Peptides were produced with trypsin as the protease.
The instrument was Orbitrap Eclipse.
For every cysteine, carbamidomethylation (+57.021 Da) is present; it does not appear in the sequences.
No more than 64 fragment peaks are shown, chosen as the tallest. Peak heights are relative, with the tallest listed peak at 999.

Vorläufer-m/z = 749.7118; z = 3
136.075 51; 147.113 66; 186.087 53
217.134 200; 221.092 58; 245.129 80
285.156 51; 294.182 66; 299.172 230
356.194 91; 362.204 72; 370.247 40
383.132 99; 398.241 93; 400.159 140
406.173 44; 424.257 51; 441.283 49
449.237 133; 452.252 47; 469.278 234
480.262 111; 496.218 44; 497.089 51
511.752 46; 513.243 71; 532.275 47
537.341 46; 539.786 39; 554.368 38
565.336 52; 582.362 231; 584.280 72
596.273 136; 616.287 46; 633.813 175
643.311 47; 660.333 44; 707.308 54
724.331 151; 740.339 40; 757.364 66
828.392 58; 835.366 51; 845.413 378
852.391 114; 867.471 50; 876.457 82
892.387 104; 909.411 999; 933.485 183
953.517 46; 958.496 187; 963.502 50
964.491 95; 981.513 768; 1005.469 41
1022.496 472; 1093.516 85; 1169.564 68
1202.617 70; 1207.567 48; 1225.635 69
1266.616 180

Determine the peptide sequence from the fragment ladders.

A neutral mass of 2246.114 Da follows from the precursor at m/z 749.7118 with charge 3+.

The y-ion series, read from the C-terminus, with a start of 19.018 (water plus a proton):
y1 147.113: +128.095 = K
y3 362.204: +215.091 = a gap consistent with N + T, or Q + S
y4 449.237: +87.033 = S
y5 596.273: +147.036 = M(+15.99)
y6 724.331: +128.058 = Q
y7 852.391: +128.060 = Q
y8 909.411: +57.020 = G
y9 1022.496: +113.085 = L/I
y10 1169.564: +147.068 = F
y11 1266.616: +97.052 = P
Difference between MH+ and the last y ion: 980.50 = a gap, left open

b fragments, read from the N-terminus, starting with one proton (1.007):
b? 299.172: +298.165 = a gap, left open
b? 398.241: +99.069 = V
b? 469.278: +71.037 = A
b? 582.362: +113.084 = L/I
b? 867.471: +285.109 = a gap, left open
b? 981.513: +114.042 = N
b? 1225.635: +244.122 = a gap consistent with F + P, or L/I + M

Partial sequence: {298.165}VAL{285.109}NPFLGQQM[+15.9949]S{215.091}K. Read L as L or I.

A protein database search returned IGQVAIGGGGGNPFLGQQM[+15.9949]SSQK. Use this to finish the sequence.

Gap 298.165 -> IGQ (298.164)
Gap 285.109 -> GGGGG (285.107)
Gap 215.091 -> SQ (215.091)
The peptide's calculated mass is 2246.111 Da.

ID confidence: confident
What each peak is: 147.113 y1+, 362.204 y3+, 449.237 y4+, 596.273 y5+, 724.331 y6+, 852.391 y7+, 909.411 y8+, 1022.496 y9+, 511.752 y9++, 1169.564 y10+, 1266.616 y11+, 633.813 y11++, 299.172 b3+, 398.241 b4+, 469.278 b5+, 582.362 b6+, 867.471 b11+, 981.513 b12+, 1225.635 b14+, 532.275 y5-CH4SO+, 660.333 y6-CH4SO+, 707.308 y6-NH3+, 835.366 y7-NH3+, 845.413 y8-CH4SO+, 892.387 y8-NH3+, 958.496 y9-CH4SO+, 1005.469 y9-NH3+, 1202.617 y11-CH4SO+, 452.252 b5-NH3+, 565.336 b6-NH3+, 963.502 b12-H2O+, 964.491 b12-NH3+, 370.247 a4+, 441.283 a5+, 554.368 a6+, 953.517 a12+, 186.087 GQ internal, 217.134 PF-CO internal, 245.129 PF internal, 285.156 GQV internal, 356.194 GQVA internal
Probably co-isolated: YGANCGPEAVWFK (2+), giving 221.092 b2+, 294.182 y2+, 406.173 b4+, 480.262 y3+, 876.457 y7+, 933.485 y8+, 1093.516 y9+, 1207.567 y10+